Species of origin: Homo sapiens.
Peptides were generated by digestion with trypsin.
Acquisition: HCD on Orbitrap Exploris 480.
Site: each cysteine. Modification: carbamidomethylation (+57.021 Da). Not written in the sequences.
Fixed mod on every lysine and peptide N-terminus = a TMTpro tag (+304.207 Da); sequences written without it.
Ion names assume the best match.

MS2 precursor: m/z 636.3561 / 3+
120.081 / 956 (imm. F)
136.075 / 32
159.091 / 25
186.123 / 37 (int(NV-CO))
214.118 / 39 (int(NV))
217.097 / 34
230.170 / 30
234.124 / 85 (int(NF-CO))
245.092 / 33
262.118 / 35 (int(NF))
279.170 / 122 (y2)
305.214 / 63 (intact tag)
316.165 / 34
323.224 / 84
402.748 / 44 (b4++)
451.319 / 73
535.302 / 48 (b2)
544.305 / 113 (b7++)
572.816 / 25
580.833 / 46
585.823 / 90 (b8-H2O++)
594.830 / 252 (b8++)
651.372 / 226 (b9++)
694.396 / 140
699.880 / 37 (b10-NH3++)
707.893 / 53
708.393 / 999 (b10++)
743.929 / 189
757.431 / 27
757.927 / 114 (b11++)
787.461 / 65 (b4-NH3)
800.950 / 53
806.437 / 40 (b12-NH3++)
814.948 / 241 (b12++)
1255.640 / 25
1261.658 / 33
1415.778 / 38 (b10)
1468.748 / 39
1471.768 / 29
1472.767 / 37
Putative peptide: TELRPGETLNVNFL, near certain, 99%
Mods: only the fixed ones
Elemental formula: C79[13C]7H140N20[15N]2O26
Monoisotopic mass: 1906.0485 Da
Mass error: -1.0 ppm
Intensity explained: 78%
Organism: Homo sapiens
Precursor neutral mass: 1906.046 Da
Specificity: one end was not made by the enzyme
Order not fixed by the main ion series: T1-E2, L3-R4, P5-E7, F13-L14